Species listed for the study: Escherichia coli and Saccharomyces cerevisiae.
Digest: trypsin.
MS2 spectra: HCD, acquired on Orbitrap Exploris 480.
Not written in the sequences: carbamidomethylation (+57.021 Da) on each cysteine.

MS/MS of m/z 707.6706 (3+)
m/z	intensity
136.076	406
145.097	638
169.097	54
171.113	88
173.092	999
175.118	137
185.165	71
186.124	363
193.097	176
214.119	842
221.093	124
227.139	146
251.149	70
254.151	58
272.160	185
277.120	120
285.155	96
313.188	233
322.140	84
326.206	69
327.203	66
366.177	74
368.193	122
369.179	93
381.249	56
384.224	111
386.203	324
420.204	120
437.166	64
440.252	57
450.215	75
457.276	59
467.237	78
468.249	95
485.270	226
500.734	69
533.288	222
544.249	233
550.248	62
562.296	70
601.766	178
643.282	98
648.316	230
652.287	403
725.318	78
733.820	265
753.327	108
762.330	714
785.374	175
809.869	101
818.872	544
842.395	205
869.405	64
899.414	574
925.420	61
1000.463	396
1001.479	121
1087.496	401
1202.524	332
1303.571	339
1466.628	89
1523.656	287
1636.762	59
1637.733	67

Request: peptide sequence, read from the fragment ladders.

The neutral mass of the precursor (m/z 707.6706, 3+) is 2119.990 Da.

y series from the C-terminal end, starting value H2O + H+ (19.018):
y1 175.118: +156.100 = R
y3 420.204: +245.086 = a mass that would fit M + N
y4 533.288: +113.084 = L/I
y5 648.316: +115.028 = D
y6 785.374: +137.058 = H
y7 842.395: +57.021 = G
y8 899.414: +57.019 = G
y9 1000.463: +101.049 = T
y10 1087.496: +87.033 = S
y11 1202.524: +115.028 = D
y12 1303.571: +101.047 = T
y13 1466.628: +163.057 = Y
y14 1523.656: +57.028 = G
What is left from the last y ion to MH+: 597.34 = a gap of unknown composition

b-ion ladder, read starting at the N-terminus, from a single proton (1.007):
b2 173.092: +172.085 = a mass that would fit A + T
b3 272.160: +99.068 = V
b4 386.203: +114.043 = N
b5 485.270: +99.067 = V

The complement of y 1523.656 lies 113.08 from b 485.270: L/I

Reading, N- to C-terminus: <172.085>VNVLGYTDSTGGHDL<245.086>R (unresolved stretches are given as masses). Read L as L or I.

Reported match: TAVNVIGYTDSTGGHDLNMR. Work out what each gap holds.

The gap of 172.085 is TA, calculated 172.085.
The gap of 245.086 is NM, calculated 245.083.
The peptide's calculated mass is 2119.996 Da.

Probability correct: 99%
Ion assignments: y_1 = 175.118 | y_3 = 420.204 | y_4 = 533.288 | y_5 = 648.316 | y_6 = 785.374 | y_7 = 842.395 | y_8 = 899.414 | y_8(2+) = 450.215 | y_9 = 1000.463 | y_9(2+) = 500.734 | y_10 = 1087.496 | y_10(2+) = 544.249 | y_11 = 1202.524 | y_11(2+) = 601.766 | y_12 = 1303.571 | y_12(2+) = 652.287 | y_13 = 1466.628 | y_13(2+) = 733.820 | y_14 = 1523.656 | y_14(2+) = 762.330 | y_15 = 1636.762 | y_15(2+) = 818.872 | y_17(2+) = 925.420 | b_2 = 173.092 | b_3 = 272.160 | b_4 = 386.203 | b_5 = 485.270 | y_12-H2O(2+) = 643.282 | y_13-NH3(2+) = 725.318 | y_14-H2O(2+) = 753.327 | y_15-H2O(2+) = 809.869 | y_19-H2O(2+) = 1001.479 | b_3-H2O = 254.151 | b_4-H2O = 368.193 | b_4-NH3 = 369.179 | b_5-NH3 = 468.249 | a_2 = 145.097 | a_5 = 457.276 | int(AV) = 171.113 | int(VN-CO) = 186.124 | int(GY-CO) = 193.097 | int(VN) = 214.119 | int(GY) = 221.093 | int(AVN) = 285.155 | int(VNV) = 313.188 | int(GYT) = 322.140 | int(NVI) = 327.203 | int(HDL) = 366.177 | int(AVNV) = 384.224 | int(GYTD) = 437.166 | imm. Y = 136.076